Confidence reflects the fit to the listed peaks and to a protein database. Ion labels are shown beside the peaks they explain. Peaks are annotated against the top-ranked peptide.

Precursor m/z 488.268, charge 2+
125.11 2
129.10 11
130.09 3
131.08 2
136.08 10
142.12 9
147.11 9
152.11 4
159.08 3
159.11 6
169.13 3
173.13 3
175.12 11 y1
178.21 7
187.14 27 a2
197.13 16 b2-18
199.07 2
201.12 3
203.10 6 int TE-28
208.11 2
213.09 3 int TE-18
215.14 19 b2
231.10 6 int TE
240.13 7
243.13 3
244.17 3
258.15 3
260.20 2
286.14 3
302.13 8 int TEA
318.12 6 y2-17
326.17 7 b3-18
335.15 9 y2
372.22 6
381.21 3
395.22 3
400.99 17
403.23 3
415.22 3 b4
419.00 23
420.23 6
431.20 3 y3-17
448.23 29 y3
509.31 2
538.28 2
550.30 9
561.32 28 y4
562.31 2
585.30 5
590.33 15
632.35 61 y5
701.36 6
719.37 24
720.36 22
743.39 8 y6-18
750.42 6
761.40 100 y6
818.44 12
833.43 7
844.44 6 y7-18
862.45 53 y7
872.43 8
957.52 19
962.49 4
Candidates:
  LTEALLC(+57.02)R 0.99
Modifications: carbamidomethylation on C7
Monoisotopic mass: 974.5219 Da
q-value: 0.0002
Neutral mass: 974.521 Da
Order not fixed by the main ion series: none

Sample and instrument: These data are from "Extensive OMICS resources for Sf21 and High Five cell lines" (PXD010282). The study covers Spodoptera frugiperda and Trichoplusia ni. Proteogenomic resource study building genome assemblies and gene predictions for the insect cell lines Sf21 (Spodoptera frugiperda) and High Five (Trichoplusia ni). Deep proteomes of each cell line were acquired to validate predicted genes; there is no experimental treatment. Sample details: strain: High Five; material: cells; extract: tryptic peptides, high pH reversed-phase prefractionated; method: MaxQuant Andromeda peak list, HCD FTMS. The digesting enzyme was trypsin. Processing: isotope clusters collapsed and converted to charge 1; other peaks left as measured.